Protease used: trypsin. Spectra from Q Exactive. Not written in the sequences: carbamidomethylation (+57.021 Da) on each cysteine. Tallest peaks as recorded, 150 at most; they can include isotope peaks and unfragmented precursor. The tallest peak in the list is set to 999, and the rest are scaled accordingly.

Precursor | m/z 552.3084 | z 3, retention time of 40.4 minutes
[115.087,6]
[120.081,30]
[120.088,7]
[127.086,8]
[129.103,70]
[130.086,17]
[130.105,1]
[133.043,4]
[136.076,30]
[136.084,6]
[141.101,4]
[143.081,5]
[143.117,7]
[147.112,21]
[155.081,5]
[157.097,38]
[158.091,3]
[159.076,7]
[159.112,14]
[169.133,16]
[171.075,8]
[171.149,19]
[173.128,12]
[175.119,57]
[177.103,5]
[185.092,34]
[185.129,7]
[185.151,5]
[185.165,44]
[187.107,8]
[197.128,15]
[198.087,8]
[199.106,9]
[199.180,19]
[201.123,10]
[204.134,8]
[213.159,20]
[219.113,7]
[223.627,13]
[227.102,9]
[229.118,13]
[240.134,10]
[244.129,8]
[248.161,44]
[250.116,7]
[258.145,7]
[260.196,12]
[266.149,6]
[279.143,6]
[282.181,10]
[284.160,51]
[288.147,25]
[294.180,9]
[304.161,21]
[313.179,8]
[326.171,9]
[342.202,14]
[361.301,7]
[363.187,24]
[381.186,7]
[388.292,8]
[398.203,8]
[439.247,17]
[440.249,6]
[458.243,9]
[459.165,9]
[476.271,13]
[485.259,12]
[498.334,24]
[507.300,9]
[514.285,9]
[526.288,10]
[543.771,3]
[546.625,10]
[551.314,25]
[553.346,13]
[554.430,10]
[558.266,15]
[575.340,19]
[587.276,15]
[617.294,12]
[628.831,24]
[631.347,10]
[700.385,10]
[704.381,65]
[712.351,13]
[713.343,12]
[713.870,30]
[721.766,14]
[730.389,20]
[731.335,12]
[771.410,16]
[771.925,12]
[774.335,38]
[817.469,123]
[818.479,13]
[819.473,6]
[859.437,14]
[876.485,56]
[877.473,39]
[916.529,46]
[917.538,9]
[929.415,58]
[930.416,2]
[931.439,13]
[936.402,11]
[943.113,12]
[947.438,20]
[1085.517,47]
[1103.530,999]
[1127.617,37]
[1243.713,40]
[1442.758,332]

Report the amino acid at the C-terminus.
That is arginine (R).

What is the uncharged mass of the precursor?
Neutral mass = 3 × (m/z − 1.00728) = 1653.903 Da.

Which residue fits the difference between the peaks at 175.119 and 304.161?
The separation is 129.042, consistent with glutamate (E) at residue mass 129.043.

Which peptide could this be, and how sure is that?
{"IVSVEGTLIRPGEER": "99%"}

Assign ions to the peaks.
158.09 y1-NH3 | 175.12 y1 | 185.17 a2 | 213.16 b2 | 282.18 b3-H2O | 304.16 y2 | 363.19 y6-H2O++ | 476.27 y8-H2O++ | 546.63 parent-NH3+++ | 587.28 y5 | 628.83 y11++ | 771.41 y14++ | 1127.62 y10 | 1442.76 y13
Probable co-eluting peptide: SPVIEVIDTK, charge 2, m/z 550.81; its peaks: 147.11 y1 | 185.09 b2 | 248.16 y2 | 284.16 b3 | 526.29 b5 | 575.34 y5 | 704.38 y6 | 817.47 y7 | 916.53 y8